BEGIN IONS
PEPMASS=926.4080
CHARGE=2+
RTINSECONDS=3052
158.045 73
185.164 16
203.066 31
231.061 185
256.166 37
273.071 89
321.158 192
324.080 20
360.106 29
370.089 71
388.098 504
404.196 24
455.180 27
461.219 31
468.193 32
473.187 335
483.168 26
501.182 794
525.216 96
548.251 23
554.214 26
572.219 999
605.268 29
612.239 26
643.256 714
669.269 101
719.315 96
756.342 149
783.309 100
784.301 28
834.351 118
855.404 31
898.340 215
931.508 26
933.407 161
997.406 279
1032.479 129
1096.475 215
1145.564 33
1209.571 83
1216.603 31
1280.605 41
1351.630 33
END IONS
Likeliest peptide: [Delta:H(2)C(2)]-DDDTVALVIDNGSGM[Oxidation]C[Carbamidomethyl]K [long shot]; [Delta:H(2)C(2)]-DDDTAVLVIDNGSGM[Oxidation]C[Carbamidomethyl]K [long shot]
These differ by one swap of neighbours.
Measured neutral mass: 1850.801 Da
Peak assignments for the first candidate: internal DD-CO at 203.07, internal DD at 231.06, b5-H2O at 554.21, b5 at 572.22, b6 at 643.26, b7 at 756.34, b8 at 855.40, y9-CH4SO at 933.41, y9 at 997.41, y10-CH4SO at 1032.48, y10 at 1096.48, y11-CH4SO at 1145.56, y11 at 1209.57, y12-CH4SO at 1216.60, y12 at 1280.61

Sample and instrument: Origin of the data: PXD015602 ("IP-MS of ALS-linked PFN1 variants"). Material from Homo sapiens was analysed. Proteins were proteolysed with trypsin. Mass spectrometer: Q Exactive. Fragmentation method: HCD.